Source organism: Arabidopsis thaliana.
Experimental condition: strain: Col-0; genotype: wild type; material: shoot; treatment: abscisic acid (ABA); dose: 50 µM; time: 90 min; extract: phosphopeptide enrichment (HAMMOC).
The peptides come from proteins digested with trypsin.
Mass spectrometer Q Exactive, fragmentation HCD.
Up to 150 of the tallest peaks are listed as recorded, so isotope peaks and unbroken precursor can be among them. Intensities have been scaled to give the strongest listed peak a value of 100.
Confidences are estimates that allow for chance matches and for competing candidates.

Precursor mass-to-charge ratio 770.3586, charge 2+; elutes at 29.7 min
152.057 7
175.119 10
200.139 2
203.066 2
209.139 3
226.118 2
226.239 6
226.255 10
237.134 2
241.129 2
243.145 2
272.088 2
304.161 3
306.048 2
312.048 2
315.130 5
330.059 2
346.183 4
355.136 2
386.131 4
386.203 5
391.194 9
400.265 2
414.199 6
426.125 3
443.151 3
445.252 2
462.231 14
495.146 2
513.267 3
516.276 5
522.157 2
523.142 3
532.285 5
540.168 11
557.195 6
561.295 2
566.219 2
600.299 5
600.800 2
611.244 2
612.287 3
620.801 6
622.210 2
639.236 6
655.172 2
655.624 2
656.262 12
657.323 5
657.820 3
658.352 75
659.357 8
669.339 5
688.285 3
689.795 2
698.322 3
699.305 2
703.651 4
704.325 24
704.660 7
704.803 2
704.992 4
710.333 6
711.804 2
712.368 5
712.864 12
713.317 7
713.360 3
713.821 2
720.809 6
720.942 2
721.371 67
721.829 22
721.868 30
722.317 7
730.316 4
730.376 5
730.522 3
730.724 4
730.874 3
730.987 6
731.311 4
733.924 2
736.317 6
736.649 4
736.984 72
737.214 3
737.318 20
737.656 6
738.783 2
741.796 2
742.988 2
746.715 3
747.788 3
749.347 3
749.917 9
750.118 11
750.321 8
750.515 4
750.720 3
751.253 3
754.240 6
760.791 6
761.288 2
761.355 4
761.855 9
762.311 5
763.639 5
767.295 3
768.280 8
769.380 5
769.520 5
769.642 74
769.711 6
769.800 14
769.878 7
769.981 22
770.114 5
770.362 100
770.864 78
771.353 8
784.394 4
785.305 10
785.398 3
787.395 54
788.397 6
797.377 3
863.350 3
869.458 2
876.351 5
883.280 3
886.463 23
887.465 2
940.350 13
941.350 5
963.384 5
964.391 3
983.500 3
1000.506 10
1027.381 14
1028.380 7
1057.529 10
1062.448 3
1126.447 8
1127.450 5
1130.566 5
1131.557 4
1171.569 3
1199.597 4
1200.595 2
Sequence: KNS(+79.97)FNSLHSVGNR [very high]
Mods: phosphorylation on S3; Theoretical neutral mass: 1538.6991 Da; Error: +2.3 ppm; Explained intensity: 13%; Cleavages seen: 9 of 12; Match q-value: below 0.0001
Peak identities: 175.119 y1, 226.118 b2-NH3, 243.145 b2, 346.183 y3, 445.252 y4, 532.285 y5, 600.299 y11-H3PO4^2, 600.800 y11-H3PO4^2 M+1, 657.323 y12-H3PO4^2, 657.820 y12-H3PO4^2 M+1, 669.339 y6, 721.371 precursor-H3PO4^2, 721.868 precursor-H3PO4^2 M+1, 761.355 precursor-H2O^2, 869.458 y8, 983.500 y9, 1130.566 y10, 1199.597 y11-H3PO4, 1200.595 y11-H3PO4 M+1